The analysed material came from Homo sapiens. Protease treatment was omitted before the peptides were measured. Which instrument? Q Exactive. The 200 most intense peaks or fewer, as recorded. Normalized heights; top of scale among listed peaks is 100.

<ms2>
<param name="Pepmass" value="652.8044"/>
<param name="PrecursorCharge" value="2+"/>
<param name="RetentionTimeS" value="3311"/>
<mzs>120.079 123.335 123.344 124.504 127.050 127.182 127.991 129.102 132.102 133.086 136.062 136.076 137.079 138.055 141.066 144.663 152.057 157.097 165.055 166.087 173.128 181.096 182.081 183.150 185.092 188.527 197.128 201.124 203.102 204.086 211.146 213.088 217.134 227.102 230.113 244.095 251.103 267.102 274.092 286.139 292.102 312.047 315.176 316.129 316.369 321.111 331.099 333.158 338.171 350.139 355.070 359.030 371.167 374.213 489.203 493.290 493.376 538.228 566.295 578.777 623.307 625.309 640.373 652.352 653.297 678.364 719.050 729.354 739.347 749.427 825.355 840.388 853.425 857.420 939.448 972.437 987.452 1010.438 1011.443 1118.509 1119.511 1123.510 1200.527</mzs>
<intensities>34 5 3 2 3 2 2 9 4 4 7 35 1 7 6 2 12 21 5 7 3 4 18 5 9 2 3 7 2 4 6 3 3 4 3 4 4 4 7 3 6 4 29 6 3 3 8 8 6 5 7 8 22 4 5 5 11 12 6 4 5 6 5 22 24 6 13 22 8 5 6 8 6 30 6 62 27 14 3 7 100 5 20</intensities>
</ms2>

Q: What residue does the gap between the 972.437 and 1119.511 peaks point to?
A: Gap of 147.074 observed, consistent with residue mass 147.068 for phenylalanine (F).

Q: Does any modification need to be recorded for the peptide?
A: No.

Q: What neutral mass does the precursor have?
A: That works out to 1303.594 Da: (m/z − 1.00728) × 2.

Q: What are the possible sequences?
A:
  NAFDQYRDLY (99%)

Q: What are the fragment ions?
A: 182.081 is y1; 566.295 is y4; 729.354 is y5; 857.420 is y6; 972.437 is y7; 1119.511 is y8; 333.158 is b3; 1010.438 is b8; 1123.510 is b9; 840.388 is y6-NH3; 316.129 is b3-NH3; 244.095 is int(DQ); 120.079 is immonium F; 136.076 is immonium Y; 137.079 is immonium Y isotope; 1011.443 is b8 isotope

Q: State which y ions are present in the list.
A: y1, y4, y5, y6, y7 and y8.